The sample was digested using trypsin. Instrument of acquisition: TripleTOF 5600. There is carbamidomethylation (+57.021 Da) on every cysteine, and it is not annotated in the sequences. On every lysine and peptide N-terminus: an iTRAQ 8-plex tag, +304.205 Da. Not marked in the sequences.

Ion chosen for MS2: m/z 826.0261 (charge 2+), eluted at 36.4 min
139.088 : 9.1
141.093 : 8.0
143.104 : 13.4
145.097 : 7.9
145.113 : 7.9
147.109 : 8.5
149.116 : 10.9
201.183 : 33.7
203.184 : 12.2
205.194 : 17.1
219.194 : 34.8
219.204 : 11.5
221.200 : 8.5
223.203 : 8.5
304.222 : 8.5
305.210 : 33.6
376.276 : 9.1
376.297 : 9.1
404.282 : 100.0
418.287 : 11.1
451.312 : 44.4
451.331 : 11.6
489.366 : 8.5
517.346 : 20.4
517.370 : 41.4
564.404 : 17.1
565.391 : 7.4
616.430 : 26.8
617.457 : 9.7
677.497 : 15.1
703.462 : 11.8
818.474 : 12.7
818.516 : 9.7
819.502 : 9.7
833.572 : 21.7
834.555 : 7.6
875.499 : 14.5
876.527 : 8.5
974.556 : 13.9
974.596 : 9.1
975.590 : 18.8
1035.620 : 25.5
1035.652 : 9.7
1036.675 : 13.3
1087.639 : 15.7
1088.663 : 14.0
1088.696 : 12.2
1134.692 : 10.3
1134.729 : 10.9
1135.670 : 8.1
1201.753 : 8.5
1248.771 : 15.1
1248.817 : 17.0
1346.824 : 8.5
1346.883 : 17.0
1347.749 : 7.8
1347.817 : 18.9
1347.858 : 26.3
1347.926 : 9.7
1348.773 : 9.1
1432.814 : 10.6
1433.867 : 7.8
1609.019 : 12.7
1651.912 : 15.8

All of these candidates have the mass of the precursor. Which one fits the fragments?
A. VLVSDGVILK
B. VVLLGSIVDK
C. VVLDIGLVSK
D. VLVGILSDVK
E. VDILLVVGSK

Answer: A, VLVSDGVILK.

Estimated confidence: confident
Peak identities: intact tag at 305.210, b1 at 404.282, y1 at 451.312, a2 at 489.366, b2 at 517.370, y2 at 564.404, b3 at 616.430, y3 at 677.497, b4 at 703.462, y5 at 833.572, b6 at 875.499, b7 at 974.596, y7 at 1035.620, y8 at 1134.692